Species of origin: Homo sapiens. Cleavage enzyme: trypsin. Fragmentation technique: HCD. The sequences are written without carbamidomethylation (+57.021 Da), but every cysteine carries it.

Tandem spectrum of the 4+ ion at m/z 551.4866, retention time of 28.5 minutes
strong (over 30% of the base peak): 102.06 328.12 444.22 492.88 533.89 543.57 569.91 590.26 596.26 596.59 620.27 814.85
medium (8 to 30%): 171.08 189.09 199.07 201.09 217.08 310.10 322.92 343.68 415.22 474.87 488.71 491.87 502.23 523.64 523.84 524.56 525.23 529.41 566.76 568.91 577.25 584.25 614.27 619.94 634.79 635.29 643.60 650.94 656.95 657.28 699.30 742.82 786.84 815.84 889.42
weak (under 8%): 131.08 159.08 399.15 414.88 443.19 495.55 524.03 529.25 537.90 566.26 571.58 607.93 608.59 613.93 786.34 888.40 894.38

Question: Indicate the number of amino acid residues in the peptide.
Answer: The peptide is 21 residues long.

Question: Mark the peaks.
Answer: 444.22 = y8^2 | 566.26 = y10^2 +ED | 634.79 = y11^2 +H | 699.30 = y12^2 +E | 742.82 = y13^2 +S | 495.55 = y13^3 | 786.34 = y14^2 +S | 524.56 = y14^3 | 814.85 = y15^2 +G | 543.57 = y15^3 | 577.25 = y16^3 +T | 596.26 = y17^3 +G | 619.94 = y18^3 +A | 217.08 = b2 +ES | 199.07 = b2-H2O | 328.12 = b3-H2O | 399.15 = b4-H2O | 102.06 = a1 | 189.09 = a2 | 596.59 = y17^3 13C | 620.27 = y18^3 13C | 635.29 = y11^2 13C

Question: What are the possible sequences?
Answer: ESEAGTGSSEHEDGEREGSPR (confidence 0.99)

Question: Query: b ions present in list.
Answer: b2.